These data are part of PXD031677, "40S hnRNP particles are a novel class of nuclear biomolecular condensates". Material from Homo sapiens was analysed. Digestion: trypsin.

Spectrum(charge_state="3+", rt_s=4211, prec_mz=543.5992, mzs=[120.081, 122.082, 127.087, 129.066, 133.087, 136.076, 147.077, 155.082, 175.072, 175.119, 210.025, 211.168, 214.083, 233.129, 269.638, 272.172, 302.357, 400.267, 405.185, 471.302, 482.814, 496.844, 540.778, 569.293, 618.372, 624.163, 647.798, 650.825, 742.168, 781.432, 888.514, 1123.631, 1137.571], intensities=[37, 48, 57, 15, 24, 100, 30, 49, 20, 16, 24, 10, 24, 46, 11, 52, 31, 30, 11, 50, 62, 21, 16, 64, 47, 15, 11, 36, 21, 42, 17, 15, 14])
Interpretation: SSGPYGGGGQYFAKPR
Probability correct: 99%
Elemental formula: C73H105N21O22 | Precursor mass error: +0.9 ppm | Intensity explained: 64% | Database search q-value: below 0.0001 | Source protein: Heterogeneous nuclear ribonucleoprotein A1 (HNRNPA1, P09651)
Marked peaks: immonium F 120.081; int(GP-CO) 127.087; immonium Y 136.076; a2 147.077; int(GP) 155.082; b2 175.072; y1 175.119; b3-H2O 214.083; y2 272.172; y3 400.267; y4 471.302; y10 2+ 540.778; y11 2+ 569.293; y5 618.372; y12 2+ 650.825; y6 781.432; y11 1137.571